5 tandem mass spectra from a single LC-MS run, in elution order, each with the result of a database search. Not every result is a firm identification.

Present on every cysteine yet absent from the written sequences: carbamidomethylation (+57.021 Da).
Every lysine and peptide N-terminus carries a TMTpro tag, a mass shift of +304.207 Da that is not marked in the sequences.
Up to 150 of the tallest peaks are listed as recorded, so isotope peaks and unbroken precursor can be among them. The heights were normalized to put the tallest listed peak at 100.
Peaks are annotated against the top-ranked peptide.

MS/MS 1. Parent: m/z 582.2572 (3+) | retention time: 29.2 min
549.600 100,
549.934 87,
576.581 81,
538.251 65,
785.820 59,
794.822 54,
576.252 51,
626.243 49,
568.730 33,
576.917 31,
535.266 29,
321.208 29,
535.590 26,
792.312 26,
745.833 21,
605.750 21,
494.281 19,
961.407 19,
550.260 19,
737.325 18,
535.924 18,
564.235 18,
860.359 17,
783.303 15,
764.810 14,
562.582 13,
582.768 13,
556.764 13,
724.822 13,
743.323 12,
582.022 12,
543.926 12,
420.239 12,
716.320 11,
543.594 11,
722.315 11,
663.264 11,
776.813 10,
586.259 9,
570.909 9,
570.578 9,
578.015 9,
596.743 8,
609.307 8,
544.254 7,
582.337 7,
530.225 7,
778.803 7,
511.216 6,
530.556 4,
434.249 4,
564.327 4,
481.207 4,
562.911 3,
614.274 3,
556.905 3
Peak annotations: 420.24 b1+, 494.28 y3+, 511.22 b5++, 535.27 b2+, 549.60 prec-H3PO4+++, 549.93 prec-H3PO4+++ isotope, 568.73 b6++, 576.25 prec-H2O+++, 576.58 prec-NH3+++, 576.92 prec-NH3+++ isotope, 596.74 y8-H2O++, 605.75 y8++, 609.31 y4+, 626.24 b7++, 663.26 y9++, 776.81 b9-H2O++, 785.82 b9++
Ranking: {"DDY(ph)SRDDYRR": "80%", "DDYS(ph)RDDYRR": "10%"}
Protein match: Eukaryotic translation initiation factor 4B (EIF4B, P23588)
Species: Homo sapiens
Measured neutral mass: 1743.750 Da

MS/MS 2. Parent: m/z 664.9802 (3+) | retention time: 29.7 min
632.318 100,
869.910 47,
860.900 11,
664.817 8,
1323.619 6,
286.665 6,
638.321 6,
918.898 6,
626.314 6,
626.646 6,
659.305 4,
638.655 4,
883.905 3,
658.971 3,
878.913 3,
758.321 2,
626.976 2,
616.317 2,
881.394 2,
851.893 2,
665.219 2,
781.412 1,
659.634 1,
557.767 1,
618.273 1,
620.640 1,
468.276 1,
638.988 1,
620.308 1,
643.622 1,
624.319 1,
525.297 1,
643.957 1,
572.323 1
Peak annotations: 286.67 y5++, 468.28 b1+, 525.30 b2+, 557.77 y12-H3PO4++, 572.32 y5+, 632.32 prec-H3PO4+++, 658.97 prec-H2O+++, 659.31 prec-NH3+++, 659.63 prec-NH3+++ isotope, 781.41 b4+, 881.39 b14++, 1323.62 b11-H3PO4+
Ranking: {"YGQQGSGSGQS(ph)PSRGR": "45%", "YGQQGS(ph)GSGQSPSRGR": "5%", "YGQQGSGS(ph)GQSPSRGR": "5%"}
Measured neutral mass: 1991.919 Da

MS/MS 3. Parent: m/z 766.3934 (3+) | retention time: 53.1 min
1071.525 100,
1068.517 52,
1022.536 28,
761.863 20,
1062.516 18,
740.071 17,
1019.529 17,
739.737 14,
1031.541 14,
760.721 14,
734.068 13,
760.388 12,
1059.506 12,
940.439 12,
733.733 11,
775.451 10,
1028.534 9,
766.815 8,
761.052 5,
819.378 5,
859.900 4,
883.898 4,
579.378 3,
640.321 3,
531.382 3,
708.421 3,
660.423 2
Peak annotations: 531.38 b2+, 579.38 y3+, 640.32 y8++, 660.42 b3+, 708.42 y4+, 733.73 prec-H3PO4+++, 734.07 prec-H3PO4+++ isotope, 760.39 prec-H2O+++, 760.72 prec-H2O+++ isotope, 761.05 prec-H2O+++ 2nd isotope, 761.86 y10++, 775.45 b4+, 819.38 y11++, 859.90 b11++, 883.90 y12++, 940.44 y13++
Ranking: {"LIEDNEY(ph)TAREGAK": "98%"}
Backbone bonds with an ion: 7 of 13
Protein match: Tyrosine-protein kinase Lck (LCK, P06239)
Species: Homo sapiens
Measured neutral mass: 2296.158 Da

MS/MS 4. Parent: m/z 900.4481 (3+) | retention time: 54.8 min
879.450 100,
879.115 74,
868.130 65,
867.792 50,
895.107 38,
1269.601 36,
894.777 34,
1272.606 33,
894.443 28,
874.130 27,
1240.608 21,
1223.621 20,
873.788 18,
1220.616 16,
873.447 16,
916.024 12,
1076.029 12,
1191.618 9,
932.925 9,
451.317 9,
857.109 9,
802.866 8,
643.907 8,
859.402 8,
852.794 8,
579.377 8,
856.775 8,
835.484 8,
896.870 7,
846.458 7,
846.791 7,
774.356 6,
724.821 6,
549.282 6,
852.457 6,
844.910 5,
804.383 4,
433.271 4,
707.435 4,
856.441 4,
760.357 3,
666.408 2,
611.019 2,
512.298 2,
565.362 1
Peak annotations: 451.32 y1+, 549.28 b2+, 579.38 y2+, 707.44 y3+, 724.82 b9++, 774.36 b10++, 802.87 b11++, 859.40 b12++, 867.79 prec-H3PO4+++, 868.13 prec-H3PO4+++ isotope, 879.12 prec-CH4SO+++, 879.45 prec-CH4SO+++ isotope, 894.44 prec-H2O+++, 894.78 prec-H2O+++ isotope, 895.11 prec-H2O+++ 2nd isotope, 932.93 b13++, 1076.03 y15++
Ranking: {"EDSARVY(ph)ENVGLM(ox)QQQK": "98%"}
Backbone bonds with an ion: 9 of 16
Protein match: Tyrosine-protein phosphatase non-receptor type 11 (PTPN11, Q06124)
Species: Homo sapiens
Measured neutral mass: 2698.322 Da

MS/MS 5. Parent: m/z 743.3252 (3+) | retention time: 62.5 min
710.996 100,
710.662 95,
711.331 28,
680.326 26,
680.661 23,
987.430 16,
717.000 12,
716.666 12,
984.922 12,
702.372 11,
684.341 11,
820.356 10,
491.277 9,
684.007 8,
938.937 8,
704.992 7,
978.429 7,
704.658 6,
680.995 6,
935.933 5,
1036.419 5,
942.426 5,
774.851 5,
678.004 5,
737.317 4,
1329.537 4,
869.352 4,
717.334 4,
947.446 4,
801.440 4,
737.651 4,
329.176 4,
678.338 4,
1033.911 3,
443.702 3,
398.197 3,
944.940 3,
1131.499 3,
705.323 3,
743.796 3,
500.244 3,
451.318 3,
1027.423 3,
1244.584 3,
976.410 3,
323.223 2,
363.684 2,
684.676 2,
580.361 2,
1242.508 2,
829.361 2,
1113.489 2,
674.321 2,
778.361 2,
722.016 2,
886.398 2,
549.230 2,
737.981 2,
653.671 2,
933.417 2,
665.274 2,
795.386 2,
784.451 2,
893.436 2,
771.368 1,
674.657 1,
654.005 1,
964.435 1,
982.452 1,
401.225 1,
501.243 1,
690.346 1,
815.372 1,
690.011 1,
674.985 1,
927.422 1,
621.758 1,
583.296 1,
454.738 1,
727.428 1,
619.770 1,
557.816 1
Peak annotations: 329.18 y4++, 363.68 y5-H3PO4++, 443.70 y6-H3PO4++, 491.28 b2+, 500.24 y7-H3PO4++, 549.23 y7++, 621.76 y8-H3PO4++, 665.27 y9-H3PO4++, 702.37 b4+, 710.66 prec-H3PO4+++, 711.00 prec-H3PO4+++ isotope, 711.33 prec-H3PO4+++ 2nd isotope, 737.32 prec-H2O+++, 737.65 prec-H2O+++ isotope, 737.98 prec-H2O+++ 2nd isotope, 801.44 b5+, 815.37 b11-H3PO4++, 820.36 y12-H3PO4++, 869.35 y12++, 886.40 y6-H3PO4+, 978.43 b13-H3PO4++, 1027.42 b13++, 1113.49 b7-H2O+, 1131.50 b7+, 1242.51 y8-H3PO4+, 1244.58 b8+, 1329.54 y9-H3PO4+
Ranking: {"GEPNVSY(ph)ICS(ph)RYYR": "95%"}
Backbone bonds with an ion: 7 of 13
Measured neutral mass: 2226.954 Da

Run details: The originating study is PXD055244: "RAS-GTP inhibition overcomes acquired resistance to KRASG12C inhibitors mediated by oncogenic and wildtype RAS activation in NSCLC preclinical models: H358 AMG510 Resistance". Material from Homo sapiens was analysed. Urea lysis, reduction/alkylation, trypsin digestion, TMTpro labelling; pTyr immunoprecipitation or high-pH reversed-phase fractionation with IMAC phosphopeptide enrichment; nanoLC-MS/MS on a Q Exactive HF-X, top-20 DDA. Sample conditions: strain: NCI-H358; material: cells; mixed: parental and AMG510-resistant cells, untreated or AMG510-treated, 3 replicates each. Enzyme: trypsin.